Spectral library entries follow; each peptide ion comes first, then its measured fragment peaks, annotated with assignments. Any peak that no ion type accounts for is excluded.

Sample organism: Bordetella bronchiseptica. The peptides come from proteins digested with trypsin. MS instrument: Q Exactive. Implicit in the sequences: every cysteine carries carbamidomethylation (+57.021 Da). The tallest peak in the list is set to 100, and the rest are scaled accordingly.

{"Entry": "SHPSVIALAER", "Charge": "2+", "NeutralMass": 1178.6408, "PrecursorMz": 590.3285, "mass": [225.098, 955.557, 110.072, 175.119, 197.103, 102.055, 858.500, 207.087, 559.320, 284.161, 672.400, 158.092, 771.469, 112.087, 266.149, 369.251, 256.167, 937.549], "RelativeIntensity": [100, 82, 59, 35, 30, 12, 12, 10, 8, 8, 7, 7, 6, 5, 4, 3, 3, 3], "assignment": ["b2", "y9", "imm(H)", "y1", "a2", "imm(E)", "y8", "b2-H2O", "y5", "int(PSV)", "y6", "y1-NH3", "y7", "imm(R-NH3)", "int(PSV-H2O)", "int(IALA)", "int(ALA)", "y9-H2O"]}
Confidence: 99%

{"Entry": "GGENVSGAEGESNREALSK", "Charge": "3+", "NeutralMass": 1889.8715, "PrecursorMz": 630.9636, "mass": [129.102, 102.055, 234.144, 717.843, 147.113, 244.093, 115.051, 130.087, 226.082, 216.098, 226.118, 358.136, 1090.537, 341.108, 301.115, 674.828, 440.179, 429.207, 904.482, 244.129, 674.320, 216.133, 283.104, 457.203, 545.775, 439.195, 347.227], "RelativeIntensity": [100, 57, 38, 37, 36, 35, 29, 28, 21, 20, 15, 15, 15, 14, 13, 13, 12, 12, 12, 11, 10, 10, 8, 8, 8, 6, 6], "assignment": ["y1-H2O", "imm(E)", "y2", "y14++", "y1", "b3", "b2", "y1-NH3", "b3-H2O", "a3", "int(VSG-H2O)", "b4", "y10", "b4-NH3", "int(GEN)", "y13++ isotope", "b5-NH3", "a5", "y8", "int(VSG)", "y13++", "y2-H2O", "int(GEN-H2O)", "b5", "y10++", "b5-H2O", "y3"]}
Confidence: 99%

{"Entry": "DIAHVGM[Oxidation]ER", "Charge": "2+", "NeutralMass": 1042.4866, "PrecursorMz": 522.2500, "mass": [110.072, 201.124, 543.290, 175.119, 444.221, 229.118, 508.219, 680.347, 751.385, 607.287, 437.215, 158.093, 102.055, 308.172], "RelativeIntensity": [100, 82, 53, 44, 39, 33, 33, 31, 25, 23, 22, 16, 14, 8], "assignment": ["imm(H)", "a2", "y5-CH4SO", "y1", "y4-CH4SO", "b2", "y4", "y6-CH4SO", "y7-CH4SO", "y5", "b4", "y1-NH3", "imm(E)", "int(AHV)"]}
Confidence: 99%

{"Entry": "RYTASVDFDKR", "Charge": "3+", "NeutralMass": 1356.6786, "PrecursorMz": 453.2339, "mass": [303.214, 175.119, 579.289, 680.336, 120.081, 492.256, 561.278, 565.309, 136.076, 551.294, 418.241, 421.219, 464.262, 650.363, 159.113, 235.108, 158.093, 283.159, 112.087, 286.187, 779.402, 157.108, 678.357, 403.209, 187.108, 320.171, 143.598, 663.306, 340.673, 244.131, 303.144, 866.441, 393.224, 401.213, 292.177, 159.077, 263.103, 215.105], "RelativeIntensity": [100, 63, 59, 45, 39, 32, 31, 24, 23, 23, 21, 17, 14, 12, 11, 10, 9, 8, 8, 8, 7, 7, 7, 6, 6, 5, 5, 5, 5, 4, 3, 3, 3, 3, 3, 3, 3, 2], "assignment": ["y2", "y1", "b5", "y5", "imm(F)", "b4", "b5-H2O", "y4", "imm(Y)", "a5", "y3", "b3", "a4", "a6", "int(SV-CO)", "int(DF-CO)", "y1-NH3", "y4++", "imm(R-NH3)", "y2-NH3", "y6", "y1-H2O", "b6", "b3-H2O", "int(SV)", "b2", "y2-NH3++", "y5-NH3", "y5++", "int(DK)", "b2-NH3", "y7", "a3", "y3-NH3", "a2", "int(AS)", "int(DF)", "int(VD)"]}
Confidence: 99%

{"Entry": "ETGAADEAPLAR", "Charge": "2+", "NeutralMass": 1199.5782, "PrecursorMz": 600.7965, "mass": [842.437, 771.400, 456.294, 527.331, 656.373, 970.495, 341.146, 175.119, 270.108, 213.087, 102.056, 203.103, 201.088, 439.267, 159.077, 913.470, 129.066, 101.072, 288.120, 231.098, 230.113, 412.182, 316.114, 187.072, 169.097, 638.361, 115.087, 211.144, 141.102, 246.156, 413.169, 282.181, 141.066, 229.129, 258.109, 301.151, 183.149, 245.077, 158.093, 112.087, 315.129, 510.305, 824.424, 200.103, 298.140, 359.156, 527.210, 359.242, 217.083, 143.082, 754.378, 753.383, 331.163], "RelativeIntensity": [100, 96, 85, 84, 73, 60, 60, 55, 41, 33, 31, 27, 23, 22, 19, 19, 18, 18, 17, 17, 16, 13, 12, 12, 11, 11, 10, 10, 9, 9, 9, 9, 9, 9, 8, 8, 8, 7, 7, 7, 7, 7, 6, 6, 5, 5, 5, 5, 5, 5, 4, 4, 4], "assignment": ["y8", "y7", "y4", "y5", "y6", "y10", "b4-H2O", "y1", "b3-H2O", "b2-H2O", "a1", "a2", "int(EA)", "y4-NH3", "int(TG)", "y9", "int(GA)", "int(GA-CO)", "b3", "b2", "int(TGA)", "b5-H2O", "int(ADE)", "int(AD)", "int(AP)", "y6-H2O", "int(AA-CO)", "int(PL)", "int(AP-CO)", "y2", "int(DEAP)", "int(APL)", "int(TG-H2O)", "y2-NH3", "int(AAD)", "int(TGAA)", "int(PL-CO)", "int(DE)", "y1-NH3", "imm(R-NH3)", "int(GAAD)", "y5-NH3", "y8-H2O", "int(GAA)", "int(EAP)", "b4", "b6-H2O", "y3", "int(DE-CO)", "int(AA)", "y7-NH3", "y7-H2O", "a4"]}
Confidence: 99%

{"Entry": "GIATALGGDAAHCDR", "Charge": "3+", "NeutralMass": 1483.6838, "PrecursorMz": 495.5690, "mass": [143.118, 958.376, 171.113, 175.119, 587.237, 110.072, 729.307, 450.176, 658.274, 479.695, 294.120, 901.364, 230.076, 1071.459, 242.149, 290.147, 536.236, 365.157, 158.092, 343.199, 301.117, 133.043, 244.092, 570.205, 527.221], "RelativeIntensity": [100, 32, 30, 27, 18, 15, 13, 12, 10, 8, 7, 6, 6, 6, 6, 6, 6, 5, 4, 4, 4, 3, 3, 3, 2], "assignment": ["a2", "y9", "b2", "y1", "y4", "imm(H)", "y6", "y3", "y5", "y9++", "y4++", "y8", "int(GGD)", "y10", "b3", "y2", "y10++", "y6++", "y1-NH3", "b4", "int(GGDA)", "imm(C(cam))", "int(GDA)", "y4-NH3", "y10-H2O++"]}
Confidence: 99%